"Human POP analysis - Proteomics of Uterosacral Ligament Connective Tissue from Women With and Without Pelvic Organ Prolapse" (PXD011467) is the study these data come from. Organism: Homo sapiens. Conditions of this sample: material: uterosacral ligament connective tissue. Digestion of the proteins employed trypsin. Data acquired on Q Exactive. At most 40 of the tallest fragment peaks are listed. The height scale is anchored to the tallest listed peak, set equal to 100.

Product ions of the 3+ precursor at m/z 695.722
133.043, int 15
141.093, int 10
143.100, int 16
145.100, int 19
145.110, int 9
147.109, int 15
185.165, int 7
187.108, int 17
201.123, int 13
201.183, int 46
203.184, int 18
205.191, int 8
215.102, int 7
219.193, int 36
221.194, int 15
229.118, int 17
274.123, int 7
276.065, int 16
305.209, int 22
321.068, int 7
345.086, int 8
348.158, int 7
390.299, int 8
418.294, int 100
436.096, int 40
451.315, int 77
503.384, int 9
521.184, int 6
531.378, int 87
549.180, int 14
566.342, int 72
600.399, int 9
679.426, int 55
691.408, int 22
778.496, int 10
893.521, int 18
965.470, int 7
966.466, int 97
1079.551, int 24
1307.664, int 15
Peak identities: {"133.043": "C(cam) immonium", "187.108": "internal DV-CO", "201.123": "internal DI-CO", "215.102": "internal DV", "229.118": "internal DI", "274.123": "internal IC[+57.0215]", "276.065": "internal C[+57.0215]D", "305.209": "intact tag", "321.068": "internal C[+57.0215]C[+57.0215]", "390.299": "a1", "418.294": "b1", "436.096": "internal C[+57.0215]C[+57.0215]D", "451.315": "y1", "503.384": "a2", "531.378": "b2", "549.180": "internal IC[+57.0215]C[+57.0215]D", "566.342": "y2", "679.426": "y3", "691.408": "b3", "778.496": "y4", "893.521": "y5", "966.466": "b5", "1079.551": "b6", "1307.664": "b8"}
Best hit: [+304.2054]-LIC[+57.0215]C[+57.0215]DILDVLDK[+304.2054]
Chance of being right: 0.99
Modified residues: an iTRAQ 8-plex tag on the N-terminus, carbamidomethylation on C3, carbamidomethylation on C4 and an iTRAQ 8-plex tag on K12
Elemental formula: C77[13C]14H157N21[15N]2O27S2
Theoretical neutral mass: 2084.1471 Da
Bond coverage: 10 of 11
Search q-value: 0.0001
Organism: Homo sapiens
Order not shown by the fragments: C4-D5